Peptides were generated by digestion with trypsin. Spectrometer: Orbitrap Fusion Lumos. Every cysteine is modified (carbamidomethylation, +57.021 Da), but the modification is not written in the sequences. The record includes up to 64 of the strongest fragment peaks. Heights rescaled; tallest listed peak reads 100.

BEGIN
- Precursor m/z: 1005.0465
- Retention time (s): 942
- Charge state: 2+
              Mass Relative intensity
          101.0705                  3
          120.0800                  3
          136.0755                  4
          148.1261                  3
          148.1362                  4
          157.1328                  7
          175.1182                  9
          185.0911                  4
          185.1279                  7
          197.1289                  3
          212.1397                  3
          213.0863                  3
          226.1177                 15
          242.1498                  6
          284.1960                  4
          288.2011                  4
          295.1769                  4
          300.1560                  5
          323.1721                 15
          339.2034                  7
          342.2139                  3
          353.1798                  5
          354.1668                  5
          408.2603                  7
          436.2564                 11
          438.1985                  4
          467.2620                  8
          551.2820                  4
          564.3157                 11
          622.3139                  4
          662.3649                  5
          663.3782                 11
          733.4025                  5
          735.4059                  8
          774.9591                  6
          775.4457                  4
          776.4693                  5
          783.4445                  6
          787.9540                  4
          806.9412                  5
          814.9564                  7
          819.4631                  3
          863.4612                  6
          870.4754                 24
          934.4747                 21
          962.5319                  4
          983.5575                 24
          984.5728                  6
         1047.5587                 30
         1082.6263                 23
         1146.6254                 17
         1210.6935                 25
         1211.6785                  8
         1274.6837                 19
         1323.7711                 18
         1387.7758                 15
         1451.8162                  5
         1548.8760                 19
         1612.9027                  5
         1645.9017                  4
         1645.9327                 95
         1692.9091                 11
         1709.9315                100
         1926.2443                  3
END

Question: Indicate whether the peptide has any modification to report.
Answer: Yep: oxidation on M14.

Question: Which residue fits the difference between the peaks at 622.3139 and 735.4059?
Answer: Between the peaks lies a gap of 113.0920, matching leucine or isoleucine (L/I), for which the residue mass is 113.0841.

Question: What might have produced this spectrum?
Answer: ALDPPQLQVISNAM[+15.9949]NLLR (confidence 99%)

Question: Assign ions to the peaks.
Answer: Imm-Q 101.0705, a2+ 157.1328, y1+ 175.1182, internal DP-CO 185.0911, b2+ 185.1279, internal DP 213.0863, internal PQ 226.1177, internal QL 242.1498, y2+ 288.2011, b3+ 300.1560, internal PPQ 323.1721, internal PQL 339.2034, internal PPQL 436.2564, internal DPPQ 438.1985, internal PQLQ 467.2620, internal PPQLQ 564.3157, b6+ 622.3139, y5+ 662.3649, internal PPQLQV 663.3782, y6+ 733.4025, b7+ 735.4059, y7-CH4SO+ 783.4445, y14++ 806.9412, b8+ 863.4612, y8-CH4SO+ 870.4754, y8+ 934.4747, b9+ 962.5319, y9-CH4SO+ 983.5575, y9+ 1047.5587, y10-CH4SO+ 1082.6263, y10+ 1146.6254, y11-CH4SO+ 1210.6935, y11+ 1274.6837, y12-CH4SO+ 1323.7711, y12+ 1387.7758, y14-CH4SO+ 1548.8760, y14+ 1612.9027, y15-CH4SO+ 1645.9327, y15-NH3+ 1692.9091, y15+ 1709.9315

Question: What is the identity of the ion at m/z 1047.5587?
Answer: At m/z 1047.5587 the ion is y9+, which denotes the last 9 residues (ISNAMNLLR), charge 1+.

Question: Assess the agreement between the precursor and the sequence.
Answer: Theory gives m/z 1005.0460; the error is then +0.4 ppm.

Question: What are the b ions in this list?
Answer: b2, b3, b6, b7, b8 and b9.

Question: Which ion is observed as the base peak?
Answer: m/z 1709.9315 represents y15+, namely the last 15 residues (PPQLQVISNAMNLLR), charge 1+.